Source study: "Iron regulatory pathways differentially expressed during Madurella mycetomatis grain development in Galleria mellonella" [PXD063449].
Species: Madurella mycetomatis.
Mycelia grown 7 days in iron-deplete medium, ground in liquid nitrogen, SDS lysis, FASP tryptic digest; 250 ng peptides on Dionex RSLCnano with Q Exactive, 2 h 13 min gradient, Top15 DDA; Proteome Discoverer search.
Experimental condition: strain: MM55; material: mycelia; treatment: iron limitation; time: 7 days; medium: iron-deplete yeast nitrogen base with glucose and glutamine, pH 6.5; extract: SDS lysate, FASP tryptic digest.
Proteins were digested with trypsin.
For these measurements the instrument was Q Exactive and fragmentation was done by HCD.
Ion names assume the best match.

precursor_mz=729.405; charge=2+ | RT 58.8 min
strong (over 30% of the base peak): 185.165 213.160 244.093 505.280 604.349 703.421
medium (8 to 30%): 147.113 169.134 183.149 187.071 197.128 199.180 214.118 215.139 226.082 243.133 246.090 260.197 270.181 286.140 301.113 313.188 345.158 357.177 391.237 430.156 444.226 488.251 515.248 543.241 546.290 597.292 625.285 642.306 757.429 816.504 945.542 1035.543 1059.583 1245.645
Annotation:
147.113,y1+ +K
260.197,y2+ +I
391.237,y3+ +M
505.280,y4+ +N
604.349,y5+ +V
703.421,y6+ +V
816.504,y7+ +I
945.542,y8+ +E
1059.583,y9+ +N
1245.645,y11+ +GE
213.160,b2+ +LV
270.181,b3+ +G
642.306,b6+ +ENE
488.251,y4-NH3+
625.285,b6-NH3+
185.165,a2+
187.071,int GE
214.118,int VN
215.139,int EI-CO
226.082,int EN-H2O
243.133,int EI
244.093,int EN
246.090,int NM
286.140,int VGE
301.113,int GEN
313.188,int VVN
345.158,int VNM
357.177,int NEI
430.156,int GENE
444.226,int VVNM
Matches:
#1 LVGENEIVVNMIK (high)
Modifications: none
Formula: C64H112N16O20S
Theoretical neutral mass: 1456.7960 Da
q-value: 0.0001
Taxon: Madurella mycetomatis
Observed mass: 1456.795 Da